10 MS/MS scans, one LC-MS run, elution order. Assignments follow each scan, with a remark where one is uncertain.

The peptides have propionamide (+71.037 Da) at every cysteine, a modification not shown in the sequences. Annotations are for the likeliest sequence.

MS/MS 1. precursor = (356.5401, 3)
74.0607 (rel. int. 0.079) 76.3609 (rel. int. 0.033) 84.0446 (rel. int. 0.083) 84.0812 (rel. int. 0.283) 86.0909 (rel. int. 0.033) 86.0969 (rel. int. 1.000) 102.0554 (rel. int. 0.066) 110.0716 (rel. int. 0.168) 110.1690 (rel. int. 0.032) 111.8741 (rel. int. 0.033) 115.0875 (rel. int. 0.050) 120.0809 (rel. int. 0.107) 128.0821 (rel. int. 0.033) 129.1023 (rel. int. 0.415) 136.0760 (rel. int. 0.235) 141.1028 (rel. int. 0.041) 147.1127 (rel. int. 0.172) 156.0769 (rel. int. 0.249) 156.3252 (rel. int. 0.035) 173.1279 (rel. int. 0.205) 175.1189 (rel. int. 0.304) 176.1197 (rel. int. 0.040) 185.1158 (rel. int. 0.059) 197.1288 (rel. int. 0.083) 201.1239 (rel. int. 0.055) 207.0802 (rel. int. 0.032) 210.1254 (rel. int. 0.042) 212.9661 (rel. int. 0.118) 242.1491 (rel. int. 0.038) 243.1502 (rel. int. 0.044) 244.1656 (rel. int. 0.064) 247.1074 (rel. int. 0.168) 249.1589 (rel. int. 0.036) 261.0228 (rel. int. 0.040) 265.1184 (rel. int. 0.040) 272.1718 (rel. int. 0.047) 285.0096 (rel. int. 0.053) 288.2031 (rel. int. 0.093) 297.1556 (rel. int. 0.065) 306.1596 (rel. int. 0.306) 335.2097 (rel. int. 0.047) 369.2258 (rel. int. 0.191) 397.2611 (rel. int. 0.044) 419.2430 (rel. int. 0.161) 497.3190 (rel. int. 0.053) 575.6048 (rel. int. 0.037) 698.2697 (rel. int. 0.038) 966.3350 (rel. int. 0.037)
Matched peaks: Imm-K-NH3 at 84.08, Imm-L/I at 86.10, y1 at 175.12, y3++ at 185.12, y2 at 272.17, b3-CH4SO at 297.16, y3 at 369.23, y4 at 497.32
Proposed sequence: M(+15.99)VNPLKPPR - secure
Chemical formula: C47H82N14O12S
Intensity explained: 35%
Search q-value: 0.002
Neutral mass: 1066.598 Da

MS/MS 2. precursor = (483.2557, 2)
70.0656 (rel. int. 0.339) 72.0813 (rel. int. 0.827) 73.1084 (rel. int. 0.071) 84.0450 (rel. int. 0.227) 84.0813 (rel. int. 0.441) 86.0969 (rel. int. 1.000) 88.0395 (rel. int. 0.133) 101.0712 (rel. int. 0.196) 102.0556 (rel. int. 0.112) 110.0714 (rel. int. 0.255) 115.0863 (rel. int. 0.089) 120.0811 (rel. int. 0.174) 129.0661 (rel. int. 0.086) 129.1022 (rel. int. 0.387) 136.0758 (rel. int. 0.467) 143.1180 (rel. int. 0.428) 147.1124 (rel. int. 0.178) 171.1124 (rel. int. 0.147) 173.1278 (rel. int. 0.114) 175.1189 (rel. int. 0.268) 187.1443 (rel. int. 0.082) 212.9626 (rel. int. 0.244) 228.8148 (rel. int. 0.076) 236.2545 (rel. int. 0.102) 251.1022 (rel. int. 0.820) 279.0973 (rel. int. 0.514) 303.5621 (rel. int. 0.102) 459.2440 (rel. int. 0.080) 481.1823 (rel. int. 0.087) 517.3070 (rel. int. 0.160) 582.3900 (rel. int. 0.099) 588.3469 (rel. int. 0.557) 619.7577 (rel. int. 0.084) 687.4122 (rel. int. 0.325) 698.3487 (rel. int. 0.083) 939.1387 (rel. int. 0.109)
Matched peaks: Imm-V at 72.08, Imm-Q-NH3 at 84.05, Imm-L/I at 86.10, a1 at 88.04, Imm-Q at 101.07, Imm-Y at 136.08, int(VA-CO) at 143.12, int(VA) at 171.11, y1 at 175.12, a2 at 251.10, b2 at 279.10, y4 at 517.31, y5 at 588.35, y6 at 687.41
Proposed sequence: DYVATQLR - favoured
Neutral mass: 964.497 Da

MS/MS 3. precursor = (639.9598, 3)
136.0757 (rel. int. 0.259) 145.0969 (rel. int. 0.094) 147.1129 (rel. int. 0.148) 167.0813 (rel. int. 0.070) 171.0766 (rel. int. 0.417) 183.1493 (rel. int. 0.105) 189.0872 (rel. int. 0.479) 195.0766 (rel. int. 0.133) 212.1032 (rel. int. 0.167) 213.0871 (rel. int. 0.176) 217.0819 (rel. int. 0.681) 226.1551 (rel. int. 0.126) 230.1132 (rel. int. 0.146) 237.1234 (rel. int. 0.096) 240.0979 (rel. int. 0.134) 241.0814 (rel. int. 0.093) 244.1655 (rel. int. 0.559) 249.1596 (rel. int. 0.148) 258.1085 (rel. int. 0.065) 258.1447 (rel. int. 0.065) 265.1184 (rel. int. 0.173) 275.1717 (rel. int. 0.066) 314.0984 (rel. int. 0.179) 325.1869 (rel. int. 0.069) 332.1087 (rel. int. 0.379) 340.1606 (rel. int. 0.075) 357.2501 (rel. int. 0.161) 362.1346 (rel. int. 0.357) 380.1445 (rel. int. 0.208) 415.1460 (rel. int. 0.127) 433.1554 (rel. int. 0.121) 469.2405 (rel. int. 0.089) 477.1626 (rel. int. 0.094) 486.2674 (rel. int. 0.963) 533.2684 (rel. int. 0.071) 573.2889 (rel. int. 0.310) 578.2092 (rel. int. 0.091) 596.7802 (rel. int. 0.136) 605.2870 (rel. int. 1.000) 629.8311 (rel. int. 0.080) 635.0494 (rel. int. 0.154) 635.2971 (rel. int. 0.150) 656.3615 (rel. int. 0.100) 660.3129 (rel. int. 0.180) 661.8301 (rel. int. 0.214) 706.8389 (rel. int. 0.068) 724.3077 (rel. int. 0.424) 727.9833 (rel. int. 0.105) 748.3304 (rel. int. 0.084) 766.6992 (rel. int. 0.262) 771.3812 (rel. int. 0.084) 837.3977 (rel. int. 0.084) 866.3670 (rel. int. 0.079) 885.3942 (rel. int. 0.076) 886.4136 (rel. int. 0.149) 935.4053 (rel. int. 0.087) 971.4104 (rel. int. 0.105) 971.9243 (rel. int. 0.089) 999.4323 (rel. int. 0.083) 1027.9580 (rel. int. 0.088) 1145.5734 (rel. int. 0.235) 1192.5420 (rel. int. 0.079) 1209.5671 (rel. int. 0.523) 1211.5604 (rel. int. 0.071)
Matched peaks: Imm-Y at 136.08, y1 at 147.11, a2 at 189.09, int(PN) at 212.10, int(DP) at 213.09, b2 at 217.08, int(TY-CO) at 237.12, y2-NH3 at 258.14, int(TY) at 265.12, y2 at 275.17, b3-H2O at 314.10, int(PLN) at 325.19, b3 at 332.11, int(PNQ) at 340.16, int(DTY-H2O) at 362.13, int(DTY) at 380.14, b4-H2O at 415.15, b4 at 433.16, y4-NH3 at 469.24, y4 at 486.27, y10-CH4SO++ at 573.29, b5-H2O at 578.21, y10-NH3++ at 596.78, y10++ at 605.29, y11-CH4SO++ at 629.83, y11++ at 661.83, int(PLNHM(+15.99)D) at 724.31, y6 at 748.33, y7 at 885.39, y8 at 999.43, y10-CH4SO at 1145.57, y10-NH3 at 1192.54, y10 at 1209.57
Proposed sequence: TDDTYIPLNHM(+15.99)DPNQK - secure
Chemical formula: C81H124N22O30S
Intensity explained: 66%
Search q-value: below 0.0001
Neutral mass: 1916.858 Da

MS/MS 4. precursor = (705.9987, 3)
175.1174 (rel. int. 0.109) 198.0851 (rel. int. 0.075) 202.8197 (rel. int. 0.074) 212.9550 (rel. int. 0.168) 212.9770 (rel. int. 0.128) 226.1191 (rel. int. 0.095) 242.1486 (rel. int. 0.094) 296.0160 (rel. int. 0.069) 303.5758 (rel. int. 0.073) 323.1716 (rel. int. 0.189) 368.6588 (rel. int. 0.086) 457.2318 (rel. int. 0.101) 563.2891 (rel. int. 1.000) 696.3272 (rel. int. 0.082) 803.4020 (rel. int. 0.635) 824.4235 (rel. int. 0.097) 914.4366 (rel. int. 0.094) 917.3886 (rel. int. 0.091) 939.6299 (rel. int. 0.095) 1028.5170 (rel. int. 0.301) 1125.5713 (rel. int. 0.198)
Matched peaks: y1 at 175.12, int(QP) at 226.12, int(QPP) at 323.17, y8-H2O++ at 457.23, y10++ at 563.29, y7 at 803.40, y8-NH3 at 914.44, y9 at 1028.52, y10 at 1125.57
Proposed sequence: ANTNM(+15.99)EVSQPPQPALEMSR - uncertain
Neutral mass: 2114.974 Da

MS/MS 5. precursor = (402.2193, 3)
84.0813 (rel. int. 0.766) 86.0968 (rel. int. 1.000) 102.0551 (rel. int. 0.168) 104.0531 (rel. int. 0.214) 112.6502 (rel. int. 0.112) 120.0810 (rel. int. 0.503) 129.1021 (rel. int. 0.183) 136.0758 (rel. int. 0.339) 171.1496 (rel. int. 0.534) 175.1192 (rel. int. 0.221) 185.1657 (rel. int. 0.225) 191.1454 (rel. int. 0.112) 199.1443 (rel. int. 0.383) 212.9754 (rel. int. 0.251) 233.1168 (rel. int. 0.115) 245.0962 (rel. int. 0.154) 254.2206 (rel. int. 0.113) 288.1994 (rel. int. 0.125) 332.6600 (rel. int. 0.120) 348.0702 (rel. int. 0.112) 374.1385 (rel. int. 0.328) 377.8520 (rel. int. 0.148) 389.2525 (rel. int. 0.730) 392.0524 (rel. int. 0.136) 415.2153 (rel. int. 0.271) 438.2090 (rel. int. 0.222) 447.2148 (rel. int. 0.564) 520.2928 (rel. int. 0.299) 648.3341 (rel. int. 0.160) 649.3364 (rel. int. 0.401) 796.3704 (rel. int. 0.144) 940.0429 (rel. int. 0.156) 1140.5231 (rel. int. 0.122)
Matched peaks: Imm-L/I at 86.10, Imm-E at 102.06, Imm-M at 104.05, a2 at 171.15, y1 at 175.12, b2 at 199.14, int(PM(+15.99)) at 245.10, int(PM(+15.99)E) at 374.14, y3 at 389.25, y7-CH4SO++ at 415.22, y7-H2O++ at 438.21, y7++ at 447.21, y4 at 520.29, y5 at 649.34, y6 at 796.37
Proposed sequence: VVLPM(+15.99)EMTIR - secure
Chemical formula: C52H93N13O15S2
Intensity explained: 60%
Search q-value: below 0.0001
Neutral mass: 1203.636 Da

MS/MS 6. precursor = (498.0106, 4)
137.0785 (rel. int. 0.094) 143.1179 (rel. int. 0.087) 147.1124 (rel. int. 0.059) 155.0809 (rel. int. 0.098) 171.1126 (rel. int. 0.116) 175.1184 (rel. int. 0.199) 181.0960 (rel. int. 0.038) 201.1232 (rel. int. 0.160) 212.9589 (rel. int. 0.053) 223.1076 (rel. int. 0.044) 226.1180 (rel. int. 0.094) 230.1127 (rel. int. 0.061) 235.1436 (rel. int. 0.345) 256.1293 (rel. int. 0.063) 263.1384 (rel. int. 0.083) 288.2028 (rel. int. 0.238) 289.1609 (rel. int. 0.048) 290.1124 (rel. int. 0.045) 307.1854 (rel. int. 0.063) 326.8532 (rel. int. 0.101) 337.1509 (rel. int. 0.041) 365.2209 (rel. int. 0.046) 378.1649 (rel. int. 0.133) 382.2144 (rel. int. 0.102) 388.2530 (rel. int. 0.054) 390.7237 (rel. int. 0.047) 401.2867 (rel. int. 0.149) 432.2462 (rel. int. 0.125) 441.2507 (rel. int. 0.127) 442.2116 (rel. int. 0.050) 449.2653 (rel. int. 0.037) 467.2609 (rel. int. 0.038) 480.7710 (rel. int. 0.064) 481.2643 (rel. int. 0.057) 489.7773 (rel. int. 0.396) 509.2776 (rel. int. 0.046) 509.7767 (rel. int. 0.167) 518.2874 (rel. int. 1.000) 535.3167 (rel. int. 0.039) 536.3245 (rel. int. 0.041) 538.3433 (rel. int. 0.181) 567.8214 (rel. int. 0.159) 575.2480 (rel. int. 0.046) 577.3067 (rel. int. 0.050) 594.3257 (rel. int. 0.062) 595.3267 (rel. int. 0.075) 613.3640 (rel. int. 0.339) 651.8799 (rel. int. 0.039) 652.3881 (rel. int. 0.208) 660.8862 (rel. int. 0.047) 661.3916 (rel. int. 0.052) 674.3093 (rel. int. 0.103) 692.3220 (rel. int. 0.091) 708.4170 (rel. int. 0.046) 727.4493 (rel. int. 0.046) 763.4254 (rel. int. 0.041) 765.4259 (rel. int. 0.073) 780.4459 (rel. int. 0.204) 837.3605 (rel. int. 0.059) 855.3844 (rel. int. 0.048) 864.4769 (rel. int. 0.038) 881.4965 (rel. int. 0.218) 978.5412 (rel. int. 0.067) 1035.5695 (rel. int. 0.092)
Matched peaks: int(LG-CO) at 143.12, int(GP) at 155.08, int(LG) at 171.11, y1 at 175.12, int(TQ) at 230.11, a2 at 235.14, int(GPT) at 256.13, b2 at 263.14, y2 at 288.20, y8+++ at 326.85, b3 at 378.16, y6-NH3++ at 382.21, y6++ at 390.72, y3 at 401.29, y7-H2O++ at 432.25, y7++ at 441.25, y8-H2O++ at 480.77, y8++ at 489.78, y9-H2O++ at 509.28, y9-NH3++ at 509.78, y9++ at 518.29, y4 at 538.34, y10++ at 567.82, y5 at 652.39, b7-H2O at 674.31, b7 at 692.32, y6-NH3 at 763.43, y6 at 780.45, b8 at 855.38, y7 at 881.50, y8 at 978.54, y9 at 1035.57
Proposed sequence: YVDLGGSYVGPTQNHILR - secure
Chemical formula: C89H137N25O27
Intensity explained: 71%
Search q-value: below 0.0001
Neutral mass: 1988.013 Da

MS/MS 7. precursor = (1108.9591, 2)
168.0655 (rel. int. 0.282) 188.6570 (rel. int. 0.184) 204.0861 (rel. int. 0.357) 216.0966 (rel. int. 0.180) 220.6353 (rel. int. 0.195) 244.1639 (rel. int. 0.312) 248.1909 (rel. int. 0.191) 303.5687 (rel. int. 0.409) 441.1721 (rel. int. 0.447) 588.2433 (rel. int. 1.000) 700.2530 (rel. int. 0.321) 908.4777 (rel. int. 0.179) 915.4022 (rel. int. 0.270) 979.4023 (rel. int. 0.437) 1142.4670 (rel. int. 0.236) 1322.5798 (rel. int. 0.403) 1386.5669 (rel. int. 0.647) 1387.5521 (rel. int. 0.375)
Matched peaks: int(NT) at 216.10, y2 at 244.16, b4 at 441.17, b5 at 588.24, b6-NH3 at 700.25, y8-CH4SO at 915.40, y8 at 979.40, y9 at 1142.47, y11-CH4SO at 1322.58, y11 at 1386.57
Proposed sequence: (-17.03)-QNTNFENPFYSEM(+15.99)ENEPK - probable
Chemical formula: C96H133N23O36S
Intensity explained: 66%
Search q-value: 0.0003
Neutral mass: 2215.904 Da

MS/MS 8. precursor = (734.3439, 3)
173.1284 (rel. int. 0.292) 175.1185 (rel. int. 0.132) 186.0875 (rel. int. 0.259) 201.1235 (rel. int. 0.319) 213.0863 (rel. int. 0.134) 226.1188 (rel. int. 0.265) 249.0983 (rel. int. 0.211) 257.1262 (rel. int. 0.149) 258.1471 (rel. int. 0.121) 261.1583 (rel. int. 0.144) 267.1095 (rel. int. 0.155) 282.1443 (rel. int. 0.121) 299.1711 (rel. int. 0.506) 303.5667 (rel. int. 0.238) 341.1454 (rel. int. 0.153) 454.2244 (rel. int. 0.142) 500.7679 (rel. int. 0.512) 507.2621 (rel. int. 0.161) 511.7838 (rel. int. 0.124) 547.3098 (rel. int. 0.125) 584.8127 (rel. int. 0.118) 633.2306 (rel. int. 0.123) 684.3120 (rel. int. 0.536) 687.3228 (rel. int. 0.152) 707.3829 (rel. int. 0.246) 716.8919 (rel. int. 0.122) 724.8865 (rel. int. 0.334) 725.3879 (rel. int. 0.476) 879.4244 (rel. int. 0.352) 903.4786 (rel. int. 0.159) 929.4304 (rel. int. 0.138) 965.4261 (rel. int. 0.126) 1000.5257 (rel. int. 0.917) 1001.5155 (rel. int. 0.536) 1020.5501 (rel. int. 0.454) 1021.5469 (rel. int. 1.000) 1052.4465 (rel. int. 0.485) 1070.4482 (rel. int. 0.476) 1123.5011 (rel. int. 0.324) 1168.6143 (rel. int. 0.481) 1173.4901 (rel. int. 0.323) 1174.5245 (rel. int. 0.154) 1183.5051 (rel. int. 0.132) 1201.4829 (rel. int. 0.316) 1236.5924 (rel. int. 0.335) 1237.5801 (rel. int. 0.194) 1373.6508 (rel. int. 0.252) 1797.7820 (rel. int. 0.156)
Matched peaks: int(QPD) at 341.15, y9++ at 500.77, y5 at 547.31, b5 at 684.31, y8 at 903.48, b8-H2O at 965.43, y9 at 1000.53, b9-H2O at 1052.45, b9 at 1070.45, b10-H2O at 1183.51, b10 at 1201.48
Proposed sequence: (+42.01)-MERPQPDSSMPQDLSEALK - probable
Chemical formula: C91H149N25O34S2
Intensity explained: 29%
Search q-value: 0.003
Neutral mass: 2200.010 Da

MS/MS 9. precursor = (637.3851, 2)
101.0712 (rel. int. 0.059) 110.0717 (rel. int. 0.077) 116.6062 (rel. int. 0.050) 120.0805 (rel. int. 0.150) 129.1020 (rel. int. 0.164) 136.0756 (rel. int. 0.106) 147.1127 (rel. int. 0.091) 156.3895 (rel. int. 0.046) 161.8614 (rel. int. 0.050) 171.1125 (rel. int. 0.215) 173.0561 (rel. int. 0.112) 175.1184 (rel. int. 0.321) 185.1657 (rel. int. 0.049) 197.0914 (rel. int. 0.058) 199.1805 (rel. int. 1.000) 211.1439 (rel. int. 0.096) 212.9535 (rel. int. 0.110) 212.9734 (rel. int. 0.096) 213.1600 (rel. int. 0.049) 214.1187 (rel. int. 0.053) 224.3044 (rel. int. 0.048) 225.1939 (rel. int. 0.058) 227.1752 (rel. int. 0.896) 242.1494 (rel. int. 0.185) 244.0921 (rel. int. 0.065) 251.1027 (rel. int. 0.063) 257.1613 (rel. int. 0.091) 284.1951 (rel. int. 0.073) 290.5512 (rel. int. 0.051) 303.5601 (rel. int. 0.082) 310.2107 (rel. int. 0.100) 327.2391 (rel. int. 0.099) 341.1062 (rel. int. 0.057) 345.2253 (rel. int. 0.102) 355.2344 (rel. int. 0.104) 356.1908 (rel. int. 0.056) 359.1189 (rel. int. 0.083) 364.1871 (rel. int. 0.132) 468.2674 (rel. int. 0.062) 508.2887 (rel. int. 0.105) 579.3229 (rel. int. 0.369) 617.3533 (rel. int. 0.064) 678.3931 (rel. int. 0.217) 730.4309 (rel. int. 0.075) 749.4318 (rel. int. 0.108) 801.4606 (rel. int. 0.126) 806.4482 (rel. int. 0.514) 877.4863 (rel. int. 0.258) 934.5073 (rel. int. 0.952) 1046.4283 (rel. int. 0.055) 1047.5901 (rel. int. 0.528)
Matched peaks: Imm-Y at 136.08, int(LG) at 171.11, y1 at 175.12, a2 at 199.18, b2 at 227.18, int(LGA) at 242.15, int(LLG) at 284.20, y3 at 345.23, int(LLGA) at 355.23, y4 at 508.29, y5 at 579.32, y6 at 678.39, y7 at 749.43, y8 at 806.45, y9 at 877.49, y10 at 934.51, y11 at 1047.59
Proposed sequence: LLLGAGAVAYGIR - secure
Chemical formula: C59H100N16O15
Intensity explained: 69%
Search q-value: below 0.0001
Neutral mass: 1272.756 Da

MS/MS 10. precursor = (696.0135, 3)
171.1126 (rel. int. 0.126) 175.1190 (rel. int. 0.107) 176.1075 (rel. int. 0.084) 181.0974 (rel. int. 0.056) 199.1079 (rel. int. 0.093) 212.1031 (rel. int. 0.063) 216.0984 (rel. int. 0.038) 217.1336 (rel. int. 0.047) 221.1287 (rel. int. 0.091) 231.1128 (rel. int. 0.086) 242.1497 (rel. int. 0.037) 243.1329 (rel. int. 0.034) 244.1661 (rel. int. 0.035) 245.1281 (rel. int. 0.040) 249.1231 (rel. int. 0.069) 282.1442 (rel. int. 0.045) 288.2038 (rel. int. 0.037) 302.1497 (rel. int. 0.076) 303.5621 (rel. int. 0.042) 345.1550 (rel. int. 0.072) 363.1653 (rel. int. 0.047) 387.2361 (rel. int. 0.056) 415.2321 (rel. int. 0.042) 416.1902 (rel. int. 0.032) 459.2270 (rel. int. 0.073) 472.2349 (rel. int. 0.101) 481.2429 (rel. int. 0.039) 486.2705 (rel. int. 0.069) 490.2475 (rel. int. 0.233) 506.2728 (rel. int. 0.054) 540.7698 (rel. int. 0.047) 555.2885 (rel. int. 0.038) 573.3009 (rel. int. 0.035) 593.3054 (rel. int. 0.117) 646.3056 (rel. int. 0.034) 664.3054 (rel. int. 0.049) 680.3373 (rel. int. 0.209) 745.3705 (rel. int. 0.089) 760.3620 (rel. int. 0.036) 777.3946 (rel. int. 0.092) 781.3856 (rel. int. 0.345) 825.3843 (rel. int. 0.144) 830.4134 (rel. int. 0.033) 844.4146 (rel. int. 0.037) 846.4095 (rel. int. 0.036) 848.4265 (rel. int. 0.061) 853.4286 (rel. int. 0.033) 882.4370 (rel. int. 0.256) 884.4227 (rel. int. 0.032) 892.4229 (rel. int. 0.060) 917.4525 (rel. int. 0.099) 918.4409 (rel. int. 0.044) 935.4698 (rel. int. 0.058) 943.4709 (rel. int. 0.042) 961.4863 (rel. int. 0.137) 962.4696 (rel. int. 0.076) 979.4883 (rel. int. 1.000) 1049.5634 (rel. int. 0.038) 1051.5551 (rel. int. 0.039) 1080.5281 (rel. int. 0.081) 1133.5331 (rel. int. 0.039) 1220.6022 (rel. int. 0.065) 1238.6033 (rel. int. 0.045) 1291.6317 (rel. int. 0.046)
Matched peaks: int(GL) at 171.11, y1 at 175.12, int(TP-H2O) at 181.10, int(TP) at 199.11, int(NP) at 212.10, int(TN) at 216.10, a2 at 221.13, b2-H2O at 231.11, int(GLA) at 242.15, y4-NH3++ at 245.13, b2 at 249.12, y2 at 288.20, int(PFG) at 302.15, b3-H2O at 345.16, b3 at 363.17, int(PFGL) at 415.23, int(NPFG) at 416.19, y9-H2O++ at 481.24, int(PFGLA) at 486.27, y9++ at 490.25, y4 at 506.27, y10++ at 540.77, int(PFGLAS) at 573.30, y5 at 593.31, b6-H2O at 646.31, b6 at 664.31, y6 at 680.34, b7-NH3 at 760.36, b7 at 777.39, y7 at 781.39, b8-H2O at 830.41, b8 at 848.43, y17-H2O++ at 853.43, y8 at 882.44, b9-H2O at 917.45, b9-NH3 at 918.44, b9 at 935.47, y9-H2O at 961.49, y9-NH3 at 962.47, y9 at 979.49, y10 at 1080.53, y12-H2O at 1220.60, y12 at 1238.60, y13-H2O at 1291.63
Proposed sequence: FTNPFGLASATPTTSSSMIR - secure
Chemical formula: C91H144N24O30S
Intensity explained: 80%
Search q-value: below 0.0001
Neutral mass: 2085.019 Da

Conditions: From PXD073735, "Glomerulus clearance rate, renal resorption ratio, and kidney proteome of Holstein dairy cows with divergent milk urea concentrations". Source species: Bos taurus. Experimental condition: strain: German Holstein; material: kidney cortex and medulla; medium: total mixed ration, 15% crude protein. The proteins had been digested by trypsin. Instrument = Q Exactive HF.